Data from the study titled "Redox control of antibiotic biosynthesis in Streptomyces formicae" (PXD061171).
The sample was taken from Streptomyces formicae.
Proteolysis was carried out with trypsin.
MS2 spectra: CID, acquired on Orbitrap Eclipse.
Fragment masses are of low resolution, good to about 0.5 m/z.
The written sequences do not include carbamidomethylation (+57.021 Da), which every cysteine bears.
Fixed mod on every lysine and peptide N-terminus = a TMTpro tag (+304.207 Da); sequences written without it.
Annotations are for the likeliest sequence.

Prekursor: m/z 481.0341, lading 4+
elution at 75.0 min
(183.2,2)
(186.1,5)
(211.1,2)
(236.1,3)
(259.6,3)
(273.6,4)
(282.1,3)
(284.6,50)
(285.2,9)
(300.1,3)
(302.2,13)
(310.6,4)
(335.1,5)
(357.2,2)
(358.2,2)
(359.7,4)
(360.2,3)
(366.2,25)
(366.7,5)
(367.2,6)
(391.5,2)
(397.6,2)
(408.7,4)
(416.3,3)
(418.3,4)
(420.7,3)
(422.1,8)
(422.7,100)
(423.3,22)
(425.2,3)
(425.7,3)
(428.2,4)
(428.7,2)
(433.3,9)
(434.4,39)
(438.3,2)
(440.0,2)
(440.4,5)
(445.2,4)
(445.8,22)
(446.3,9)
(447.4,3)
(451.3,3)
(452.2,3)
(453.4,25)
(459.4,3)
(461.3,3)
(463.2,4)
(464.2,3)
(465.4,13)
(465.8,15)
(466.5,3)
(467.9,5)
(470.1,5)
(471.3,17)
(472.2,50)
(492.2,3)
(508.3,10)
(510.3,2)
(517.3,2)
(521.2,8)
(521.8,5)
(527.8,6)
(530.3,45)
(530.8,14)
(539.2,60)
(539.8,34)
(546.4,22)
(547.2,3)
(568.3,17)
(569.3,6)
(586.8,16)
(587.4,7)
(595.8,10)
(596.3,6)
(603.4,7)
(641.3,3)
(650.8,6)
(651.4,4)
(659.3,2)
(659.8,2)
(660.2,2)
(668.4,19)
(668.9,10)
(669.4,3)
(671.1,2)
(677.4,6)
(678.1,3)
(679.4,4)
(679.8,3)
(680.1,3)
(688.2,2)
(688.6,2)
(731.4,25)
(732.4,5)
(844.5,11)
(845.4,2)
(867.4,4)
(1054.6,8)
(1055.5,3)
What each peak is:
| m/z | ion |
|---|---|
| 471.3 | y4 |
| 568.3 | y5 |
| 284.6 | y5^2 |
| 867.4 | y8 |
| 434.4 | y8^2 |
| 539.2 | y10^2 |
| 595.8 | y11^2 |
| 433.3 | b2 |
| 546.4 | b3 |
| 603.4 | b4 |
| 302.2 | b4^2 |
| 731.4 | b5 |
| 844.5 | b6 |
| 422.7 | b6^2 |
| 1054.6 | b8 |
| 285.2 | y2-H2O |
| 530.3 | y10-H2O^2 |
| 586.8 | y11-H2O^2 |
| 668.4 | b11-H2O^2 |
| 547.2 | b3 13C |
| 569.3 | y5 13C |
| 732.4 | b5 13C |
| 845.4 | b6 13C |
| 1055.5 | b8 13C |
Rank 1: AGIGQLPIPTTPPAQR
Certainty: secure
Mods: only the fixed ones
Elemental formula: C80[13C]7H146N22[15N]2O24
Theoretical neutral mass: 1920.1117 Da
Mass error: -2.3 ppm
Share of listed intensity explained: 51%
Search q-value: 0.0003
Measured neutral mass: 1920.107 Da
Order not shown by the fragments: A1-G2, P7-I8, P9-T11, P13-R16